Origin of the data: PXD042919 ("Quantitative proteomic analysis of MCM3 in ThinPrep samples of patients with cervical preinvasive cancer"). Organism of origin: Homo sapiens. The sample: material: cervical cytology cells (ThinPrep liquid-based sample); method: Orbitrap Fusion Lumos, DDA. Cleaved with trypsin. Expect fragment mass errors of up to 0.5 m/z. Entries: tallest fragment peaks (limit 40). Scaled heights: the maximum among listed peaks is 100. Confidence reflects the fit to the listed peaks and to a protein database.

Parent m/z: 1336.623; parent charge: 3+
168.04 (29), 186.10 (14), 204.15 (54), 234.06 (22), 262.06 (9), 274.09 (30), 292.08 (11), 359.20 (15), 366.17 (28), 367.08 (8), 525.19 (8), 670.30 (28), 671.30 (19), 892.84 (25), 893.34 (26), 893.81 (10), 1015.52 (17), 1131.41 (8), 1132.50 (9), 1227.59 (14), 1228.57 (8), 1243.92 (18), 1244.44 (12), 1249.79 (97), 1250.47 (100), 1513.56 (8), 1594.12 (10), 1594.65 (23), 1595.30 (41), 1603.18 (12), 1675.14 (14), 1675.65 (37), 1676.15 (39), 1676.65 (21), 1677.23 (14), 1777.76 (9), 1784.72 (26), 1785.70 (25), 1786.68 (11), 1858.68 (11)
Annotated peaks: 1015.52 is y9; 1227.59 is y11; 1784.72 is y16; 892.84 is y16 2+; 1249.79 is y35 3+; 262.06 is b2; 359.20 is b3; 1594.65 is b15; 366.17 is y3-NH3; 234.06 is a2; 367.08 is y3-NH3 isotope; 1228.57 is y11 isotope; 1785.70 is y16 isotope
Top candidate: NFPPSQDASGDLYTTSSQLTLPATQC[+57.0215]PDGKSVTC[+57.0215]HVK - uncertain
Measured neutral mass: 4006.847 Da